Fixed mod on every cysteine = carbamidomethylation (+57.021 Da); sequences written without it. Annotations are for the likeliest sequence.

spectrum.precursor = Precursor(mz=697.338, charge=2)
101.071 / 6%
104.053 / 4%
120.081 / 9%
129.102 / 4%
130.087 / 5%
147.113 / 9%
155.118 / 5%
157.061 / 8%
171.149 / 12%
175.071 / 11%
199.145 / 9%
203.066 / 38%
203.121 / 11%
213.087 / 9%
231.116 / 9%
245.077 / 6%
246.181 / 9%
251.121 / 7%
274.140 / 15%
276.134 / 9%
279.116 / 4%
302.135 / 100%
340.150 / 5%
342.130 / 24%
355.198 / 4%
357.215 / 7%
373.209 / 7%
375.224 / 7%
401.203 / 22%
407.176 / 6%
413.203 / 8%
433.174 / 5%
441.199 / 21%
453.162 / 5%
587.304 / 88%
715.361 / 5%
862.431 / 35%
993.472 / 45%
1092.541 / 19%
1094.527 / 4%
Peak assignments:
mz,ion
101.07,Q immonium
104.05,M immonium
120.08,F immonium
129.10,y1-H2O
130.09,y1-NH3
147.11,y1
171.15,VV-CO internal
175.07,a2
199.15,VV internal
203.07,b2
203.12,VM-CO internal
213.09,PD internal
231.12,VM internal
245.08,DE internal
246.18,y2
251.12,MF-CO internal
274.14,a3
276.13,FQ internal
279.12,MF internal
302.14,b3
342.13,PDE internal
357.22,y3-H2O
373.21,a4
375.22,y3
401.20,b4
407.18,MFQ internal
441.20,PDEV internal
587.30,y5
715.36,y6
862.43,y7
993.47,y8
1092.54,y9
Best candidate: SDVVMFQPDEVK
Assignment confidence: 0.99
PTMs: none
Theoretical neutral mass: 1392.6595 Da
Share of listed intensity explained: 93%
Neutral mass: 1392.661 Da
Residues the ladder does not order: S1-D2, P8-D9

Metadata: The peptides come from proteins digested with trypsin. Which fragmentation method? HCD.